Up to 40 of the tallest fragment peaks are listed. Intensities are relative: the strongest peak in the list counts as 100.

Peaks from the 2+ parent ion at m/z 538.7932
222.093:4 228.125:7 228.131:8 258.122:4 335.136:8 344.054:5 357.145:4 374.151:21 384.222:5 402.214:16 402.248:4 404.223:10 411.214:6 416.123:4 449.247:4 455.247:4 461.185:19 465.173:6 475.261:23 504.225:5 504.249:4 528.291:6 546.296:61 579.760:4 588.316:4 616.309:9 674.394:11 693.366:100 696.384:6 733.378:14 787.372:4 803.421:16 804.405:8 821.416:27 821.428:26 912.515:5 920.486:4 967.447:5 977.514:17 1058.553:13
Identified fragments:
- 404.223: y3
- 475.261: y4
- 546.296: y5
- 693.366: y6
- 821.428: y7
- 411.214: y7^2+
- 920.486: y8
- 977.514: y9
- 384.222: b4
- 528.291: y5-H2O
- 803.421: y7-H2O
- 804.405: y7-NH3
- 402.214: y7-H2O^2+
- 228.131: int. VQ
Potential peptides: {"VGVQFAATQR": "99%"}
Formula: C47H77N15O14; Bonds covered: 7 of 9; Protein: Diguanylate receptor protein dgrA (dgrA, A0A0H3C8I1); Residues: 81-90; Cleavage: one end was not made by the enzyme

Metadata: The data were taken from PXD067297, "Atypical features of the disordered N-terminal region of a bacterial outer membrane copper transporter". Organism of origin: Caulobacter vibrioides NA1000. Sample conditions: strain: NA1000; medium: PYE. Peptides were generated by digestion with trypsin. Instrument = timsTOF Pro.